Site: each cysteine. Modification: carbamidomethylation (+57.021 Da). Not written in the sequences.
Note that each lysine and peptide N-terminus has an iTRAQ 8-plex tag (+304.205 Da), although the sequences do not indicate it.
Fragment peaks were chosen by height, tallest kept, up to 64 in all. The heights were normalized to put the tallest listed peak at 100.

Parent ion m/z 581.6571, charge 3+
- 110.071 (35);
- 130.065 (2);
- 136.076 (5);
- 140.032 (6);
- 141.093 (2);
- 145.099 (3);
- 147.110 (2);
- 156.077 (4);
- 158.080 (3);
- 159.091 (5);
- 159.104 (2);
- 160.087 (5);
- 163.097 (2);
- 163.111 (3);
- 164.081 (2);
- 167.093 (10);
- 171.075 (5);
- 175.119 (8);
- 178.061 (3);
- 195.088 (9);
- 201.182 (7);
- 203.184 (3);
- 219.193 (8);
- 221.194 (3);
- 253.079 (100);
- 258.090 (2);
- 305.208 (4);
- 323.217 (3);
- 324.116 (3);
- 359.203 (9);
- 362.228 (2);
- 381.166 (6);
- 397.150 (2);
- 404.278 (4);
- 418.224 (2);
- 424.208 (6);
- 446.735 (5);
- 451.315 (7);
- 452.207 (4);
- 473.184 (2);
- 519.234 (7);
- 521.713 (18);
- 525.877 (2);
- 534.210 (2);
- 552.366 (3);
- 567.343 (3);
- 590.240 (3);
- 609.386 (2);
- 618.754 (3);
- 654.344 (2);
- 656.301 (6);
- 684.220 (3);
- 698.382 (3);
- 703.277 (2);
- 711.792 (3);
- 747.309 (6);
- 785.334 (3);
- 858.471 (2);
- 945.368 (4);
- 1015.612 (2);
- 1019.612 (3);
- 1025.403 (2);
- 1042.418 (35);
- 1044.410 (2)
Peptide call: VYMHGLEASK (90%)
Modifications: only the fixed ones
Error: -8.7 ppm
Backbone bonds with an ion: 7 of 9
Source protein: Ankyrin repeat and LEM domain-containing protein 2 (C7M84_005758, A0A3R7M8C3)
Organism: Penaeus vannamei
Measured neutral mass: 1741.949 Da
Stretches of unproven order: L6-E7, A8-S9
Marked peaks:
* 110.07 = H immonium
* 136.08 = Y immonium
* 404.28 = b1+
* 418.22 = b4++
* 446.74 = b5++
* 451.32 = y1+
* 567.34 = b2+
* 609.39 = y3+
* 698.38 = b3+

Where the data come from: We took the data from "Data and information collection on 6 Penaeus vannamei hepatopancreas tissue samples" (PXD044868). Sample origin: Penaeus vannamei. The sample: material: hepatopancreas; treatment: white spot syndrome virus infection; time: 12 h post infection. Peptides were produced with trypsin as the protease. The instrument was Q Exactive HF.